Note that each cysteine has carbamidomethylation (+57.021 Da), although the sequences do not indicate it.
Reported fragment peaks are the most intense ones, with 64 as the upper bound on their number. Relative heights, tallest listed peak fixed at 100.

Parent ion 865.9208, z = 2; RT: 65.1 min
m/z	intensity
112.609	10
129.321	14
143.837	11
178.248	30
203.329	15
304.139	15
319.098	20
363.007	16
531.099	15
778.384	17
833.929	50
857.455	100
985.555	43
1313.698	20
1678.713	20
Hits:
- (ac)-M(ox)EVDNVKPSSSVPQR 90%
Mods: acetylation on the N-terminus and oxidation on M1 | Matched intensity: 59% | Bond coverage: 4 of 14 | Organism: Caenorhabditis elegans
Matched peaks: 857.455 [y8], 985.555 [y9], 1313.698 [y12], 319.098 [b2], 833.929 [p-CH4SO 2+]

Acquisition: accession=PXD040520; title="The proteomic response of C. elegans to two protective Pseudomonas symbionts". The material is from Caenorhabditis elegans. Sample conditions: material: whole body; genotype: wild type; treatment: Pseudomonas lurida MYb11; time: 12 h post L4 (young adult); medium: peptone-free medium plates. Enzymatic digestion was performed using trypsin. Run on Orbitrap Fusion Lumos, fragmented with HCD.